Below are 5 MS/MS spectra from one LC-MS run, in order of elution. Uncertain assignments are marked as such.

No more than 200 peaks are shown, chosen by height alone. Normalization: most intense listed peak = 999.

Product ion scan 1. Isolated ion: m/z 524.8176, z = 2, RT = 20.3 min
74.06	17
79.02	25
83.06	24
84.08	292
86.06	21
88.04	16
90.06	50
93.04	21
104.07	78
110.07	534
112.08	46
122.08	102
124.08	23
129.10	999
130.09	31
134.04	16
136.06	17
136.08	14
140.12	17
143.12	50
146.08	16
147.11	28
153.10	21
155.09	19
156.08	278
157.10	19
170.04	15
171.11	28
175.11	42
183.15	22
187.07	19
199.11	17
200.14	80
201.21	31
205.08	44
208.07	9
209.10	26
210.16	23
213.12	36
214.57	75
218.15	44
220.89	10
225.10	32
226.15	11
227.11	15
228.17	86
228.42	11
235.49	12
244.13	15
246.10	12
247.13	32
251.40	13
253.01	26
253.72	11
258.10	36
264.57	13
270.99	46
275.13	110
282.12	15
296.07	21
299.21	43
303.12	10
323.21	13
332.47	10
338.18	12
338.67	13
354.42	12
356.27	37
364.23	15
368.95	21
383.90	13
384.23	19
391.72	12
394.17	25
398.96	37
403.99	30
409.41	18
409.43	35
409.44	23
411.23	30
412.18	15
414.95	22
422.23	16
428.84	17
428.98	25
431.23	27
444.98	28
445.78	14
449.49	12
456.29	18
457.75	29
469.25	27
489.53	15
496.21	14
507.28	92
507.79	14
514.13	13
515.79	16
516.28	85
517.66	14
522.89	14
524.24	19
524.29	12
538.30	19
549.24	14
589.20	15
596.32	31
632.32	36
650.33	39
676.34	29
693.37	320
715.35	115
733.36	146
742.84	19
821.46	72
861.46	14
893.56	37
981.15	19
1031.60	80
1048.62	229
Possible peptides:
1) KVKPPKTNH | fairly confident, 95%
Annotated peaks: 74.06 -> imm(T) | 84.08 -> imm(K-NH3) | 110.07 -> imm(H) | 156.08 -> y1+ | 210.16 -> b2-H2O+ | 228.17 -> b2+ | 323.21 -> KPP internal | 338.18 -> y6-H2O++ | 338.67 -> y6-NH3++ | 356.27 -> b3+ | 411.23 -> y7++ | 538.30 -> PPKTN internal | 596.32 -> y5+ | 676.34 -> y6-NH3+ | 693.37 -> y6+ | 821.46 -> y7+ | 893.56 -> b8+ | 1048.62 -> parent+

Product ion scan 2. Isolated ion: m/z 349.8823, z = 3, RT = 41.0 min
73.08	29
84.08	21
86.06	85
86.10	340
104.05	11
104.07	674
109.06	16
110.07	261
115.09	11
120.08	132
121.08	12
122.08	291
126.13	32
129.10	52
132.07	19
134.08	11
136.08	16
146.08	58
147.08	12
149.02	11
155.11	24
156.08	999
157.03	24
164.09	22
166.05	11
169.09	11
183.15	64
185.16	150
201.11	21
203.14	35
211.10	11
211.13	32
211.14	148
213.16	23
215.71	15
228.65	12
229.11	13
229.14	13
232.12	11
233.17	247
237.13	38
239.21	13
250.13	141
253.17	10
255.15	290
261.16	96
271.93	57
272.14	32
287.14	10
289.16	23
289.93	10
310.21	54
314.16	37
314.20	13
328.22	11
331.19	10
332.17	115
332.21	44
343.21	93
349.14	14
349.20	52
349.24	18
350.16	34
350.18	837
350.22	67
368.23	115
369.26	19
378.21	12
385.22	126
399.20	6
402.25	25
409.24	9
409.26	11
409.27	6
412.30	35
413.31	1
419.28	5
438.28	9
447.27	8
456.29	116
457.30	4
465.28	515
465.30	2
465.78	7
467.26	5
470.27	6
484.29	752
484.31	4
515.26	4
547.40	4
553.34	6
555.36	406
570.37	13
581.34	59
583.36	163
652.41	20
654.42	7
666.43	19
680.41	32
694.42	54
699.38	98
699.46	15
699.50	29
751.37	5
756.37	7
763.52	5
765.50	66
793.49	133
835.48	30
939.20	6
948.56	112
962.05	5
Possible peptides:
1) VIRDVPLVH | confident, 99%
Annotated peaks: 86.10 -> imm(L/I) | 110.07 -> imm(H) | 156.08 -> y1+ | 183.15 -> PL-CO internal | 185.16 -> a2+ | 211.14 -> PL internal | 213.16 -> b2+ | 237.13 -> y2-H2O+ | 255.15 -> y2+ | 272.14 -> RD internal | 310.21 -> VPL internal | 350.22 -> y3-H2O+ | 368.23 -> y3+ | 369.26 -> b3+ | 385.22 -> IRD internal | 409.24 -> y7-H2O++ | 447.27 -> y4-H2O+ | 456.29 -> a4+ | 457.30 -> a4+ isotope | 465.28 -> y4+ | 467.26 -> b4-NH3+ | 484.29 -> b4+ | 555.36 -> a5+ | 583.36 -> b5+ | 652.41 -> a6+ | 680.41 -> b6+ | 765.50 -> a7+ | 793.49 -> b7+ | 835.48 -> y7+ | 948.56 -> y8+

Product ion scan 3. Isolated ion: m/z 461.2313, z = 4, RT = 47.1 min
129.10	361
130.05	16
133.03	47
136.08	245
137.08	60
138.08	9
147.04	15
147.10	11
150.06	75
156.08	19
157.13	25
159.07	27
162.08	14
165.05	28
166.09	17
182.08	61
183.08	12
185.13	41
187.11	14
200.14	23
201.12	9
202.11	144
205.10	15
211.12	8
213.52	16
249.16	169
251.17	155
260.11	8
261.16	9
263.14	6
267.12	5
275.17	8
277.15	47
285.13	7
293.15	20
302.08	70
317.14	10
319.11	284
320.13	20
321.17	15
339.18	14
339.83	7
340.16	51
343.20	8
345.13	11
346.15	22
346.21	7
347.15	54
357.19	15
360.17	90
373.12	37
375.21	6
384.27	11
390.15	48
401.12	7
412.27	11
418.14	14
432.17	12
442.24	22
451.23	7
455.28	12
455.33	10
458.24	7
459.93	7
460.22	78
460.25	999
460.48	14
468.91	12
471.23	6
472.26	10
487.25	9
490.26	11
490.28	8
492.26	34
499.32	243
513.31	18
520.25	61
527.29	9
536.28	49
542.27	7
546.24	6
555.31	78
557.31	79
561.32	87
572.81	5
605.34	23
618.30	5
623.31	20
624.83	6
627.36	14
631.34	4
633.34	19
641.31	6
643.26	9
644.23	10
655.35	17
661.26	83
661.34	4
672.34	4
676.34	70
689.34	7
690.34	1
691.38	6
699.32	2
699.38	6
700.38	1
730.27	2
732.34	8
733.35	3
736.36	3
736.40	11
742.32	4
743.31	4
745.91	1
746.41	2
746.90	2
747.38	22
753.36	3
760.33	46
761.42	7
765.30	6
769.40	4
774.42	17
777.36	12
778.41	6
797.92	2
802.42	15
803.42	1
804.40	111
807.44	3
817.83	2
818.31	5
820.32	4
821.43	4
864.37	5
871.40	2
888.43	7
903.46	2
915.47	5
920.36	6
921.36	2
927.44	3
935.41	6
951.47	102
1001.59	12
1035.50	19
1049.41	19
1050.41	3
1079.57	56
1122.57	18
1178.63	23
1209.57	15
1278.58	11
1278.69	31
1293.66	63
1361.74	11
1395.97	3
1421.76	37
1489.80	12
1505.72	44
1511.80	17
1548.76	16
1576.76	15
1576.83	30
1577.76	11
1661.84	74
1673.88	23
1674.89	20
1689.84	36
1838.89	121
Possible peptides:
1) AREYIYMHFGEVAKQ | tentative, 60%
Annotated peaks: 130.05 -> y1-NH3+ | 136.08 -> imm(Y) | 137.08 -> imm(Y) isotope | 138.08 -> imm(Y) 2nd isotope | 211.12 -> b2-NH3+ | 275.17 -> y2+ | 339.18 -> b3-H2O+ | 340.16 -> b3-NH3+ | 346.21 -> y3+ | 357.19 -> b3+ | 458.24 -> y8++ | 492.26 -> a4+ | 520.25 -> b4+ | 605.34 -> a5+ | 631.34 -> y6+ | 633.34 -> b5+ | 699.32 -> b11++ | 778.41 -> y7+ | 915.47 -> y8+ | 927.44 -> b7+ | 1209.57 -> y10+

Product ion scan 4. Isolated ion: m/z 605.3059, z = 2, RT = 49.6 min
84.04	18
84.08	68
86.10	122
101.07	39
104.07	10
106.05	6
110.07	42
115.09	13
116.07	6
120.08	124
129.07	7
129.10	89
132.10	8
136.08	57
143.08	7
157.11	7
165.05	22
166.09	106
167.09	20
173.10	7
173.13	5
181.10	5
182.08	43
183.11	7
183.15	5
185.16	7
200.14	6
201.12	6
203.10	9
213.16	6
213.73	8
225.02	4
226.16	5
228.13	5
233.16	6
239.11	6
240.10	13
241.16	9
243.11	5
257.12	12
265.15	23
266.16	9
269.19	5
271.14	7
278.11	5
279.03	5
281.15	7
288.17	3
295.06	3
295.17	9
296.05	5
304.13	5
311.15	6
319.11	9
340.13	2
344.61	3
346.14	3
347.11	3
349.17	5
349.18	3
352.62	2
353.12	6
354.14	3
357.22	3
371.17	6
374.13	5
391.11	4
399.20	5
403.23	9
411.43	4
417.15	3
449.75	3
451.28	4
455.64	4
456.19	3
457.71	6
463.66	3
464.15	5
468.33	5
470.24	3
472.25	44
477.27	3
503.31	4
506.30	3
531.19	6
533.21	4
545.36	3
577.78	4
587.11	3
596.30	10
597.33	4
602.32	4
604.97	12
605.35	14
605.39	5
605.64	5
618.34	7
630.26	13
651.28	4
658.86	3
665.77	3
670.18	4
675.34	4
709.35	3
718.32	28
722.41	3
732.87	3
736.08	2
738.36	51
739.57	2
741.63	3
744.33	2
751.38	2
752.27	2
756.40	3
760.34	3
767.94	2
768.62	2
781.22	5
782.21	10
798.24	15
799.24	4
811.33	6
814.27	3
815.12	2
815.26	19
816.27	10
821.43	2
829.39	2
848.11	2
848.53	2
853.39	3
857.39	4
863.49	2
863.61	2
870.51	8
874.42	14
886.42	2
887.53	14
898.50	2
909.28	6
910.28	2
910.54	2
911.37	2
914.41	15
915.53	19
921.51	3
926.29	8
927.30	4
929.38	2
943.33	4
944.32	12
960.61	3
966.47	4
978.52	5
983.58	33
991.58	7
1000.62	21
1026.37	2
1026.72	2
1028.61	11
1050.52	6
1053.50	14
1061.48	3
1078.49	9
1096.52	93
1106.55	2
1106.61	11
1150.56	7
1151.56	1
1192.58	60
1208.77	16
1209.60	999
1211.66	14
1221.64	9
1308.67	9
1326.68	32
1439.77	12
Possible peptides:
1) RSIDMDRGFL | fairly confident, 90%
Annotated peaks: 86.10 -> imm(L/I) | 120.08 -> imm(F) | 132.10 -> y1+ | 357.22 -> b3+ | 457.71 -> b8-NH3++ | 472.25 -> b4+ | 596.30 -> parent-H2O++ | 718.32 -> b6+ | 738.36 -> y6+ | 853.39 -> y7+ | 857.39 -> b7-NH3+ | 874.42 -> b7+ | 914.41 -> b8-NH3+ | 966.47 -> y8+ | 1053.50 -> y9+ | 1061.48 -> b9-NH3+ | 1209.60 -> parent+

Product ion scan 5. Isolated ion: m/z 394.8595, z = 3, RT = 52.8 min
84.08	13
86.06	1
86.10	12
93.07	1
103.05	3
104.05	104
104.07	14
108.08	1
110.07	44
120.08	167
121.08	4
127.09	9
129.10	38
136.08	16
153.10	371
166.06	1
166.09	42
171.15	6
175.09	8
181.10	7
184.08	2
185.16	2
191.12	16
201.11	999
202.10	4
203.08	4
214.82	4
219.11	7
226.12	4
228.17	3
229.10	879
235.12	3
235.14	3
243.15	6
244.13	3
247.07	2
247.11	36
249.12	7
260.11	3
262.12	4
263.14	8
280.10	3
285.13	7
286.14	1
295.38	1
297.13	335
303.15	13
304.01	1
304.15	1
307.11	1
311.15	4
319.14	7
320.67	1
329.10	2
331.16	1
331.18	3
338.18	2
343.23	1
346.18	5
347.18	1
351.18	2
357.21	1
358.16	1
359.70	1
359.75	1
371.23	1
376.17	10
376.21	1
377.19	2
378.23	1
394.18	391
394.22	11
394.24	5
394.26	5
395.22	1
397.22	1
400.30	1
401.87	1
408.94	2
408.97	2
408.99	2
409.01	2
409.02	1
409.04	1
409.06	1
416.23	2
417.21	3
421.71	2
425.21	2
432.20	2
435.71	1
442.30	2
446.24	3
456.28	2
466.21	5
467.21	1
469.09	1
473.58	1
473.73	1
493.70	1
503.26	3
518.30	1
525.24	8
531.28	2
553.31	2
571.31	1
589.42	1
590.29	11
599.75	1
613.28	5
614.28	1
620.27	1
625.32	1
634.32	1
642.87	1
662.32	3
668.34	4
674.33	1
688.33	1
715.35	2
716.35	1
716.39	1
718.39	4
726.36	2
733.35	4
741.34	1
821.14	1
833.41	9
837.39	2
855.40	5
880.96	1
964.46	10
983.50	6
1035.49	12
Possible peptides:
1) FAMDKSSLHF | fairly confident, 90%
Annotated peaks: 84.08 -> imm(K-NH3) | 86.10 -> imm(L/I) | 104.05 -> imm(M) | 110.07 -> imm(H) | 120.08 -> imm(F) | 121.08 -> imm(F) isotope | 166.09 -> y1+ | 175.09 -> AM-CO internal | 191.12 -> a2+ | 201.11 -> b2-H2O+ | 203.08 -> AM internal | 219.11 -> b2+ | 244.13 -> DK internal | 247.07 -> MD internal | 285.13 -> y2-H2O+ | 286.14 -> y2-H2O+ isotope | 303.15 -> y2+ | 304.15 -> y2+ isotope | 331.16 -> DKS internal | 338.18 -> SLH internal | 351.18 -> y6-NH3++ | 359.70 -> y6++ | 416.23 -> y3+ | 417.21 -> y7++ | 425.21 -> SSLH internal | 432.20 -> b8-NH3++ | 473.73 -> y8-H2O++ | 503.26 -> y4+ | 590.29 -> y5+ | 718.39 -> y6+ | 833.41 -> y7+ | 964.46 -> y8+ | 1035.49 -> y9+

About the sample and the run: Species in the dataset: Homo sapiens and Human immunodeficiency virus 1. Conditions of this sample: strain: CD4.221-C*12:02; material: B lymphoblastoid cells; treatment: HIV-1 NL4-3 PolV472A infection; genotype: virus Pol V472A mutant; time: 3 days post infection; extract: HLA class I peptides (W6/32 immunoprecipitation); fraction: odd fraction pool. No enzymatic digestion preceded the measurement of these peptides. Data were collected on Q Exactive HF.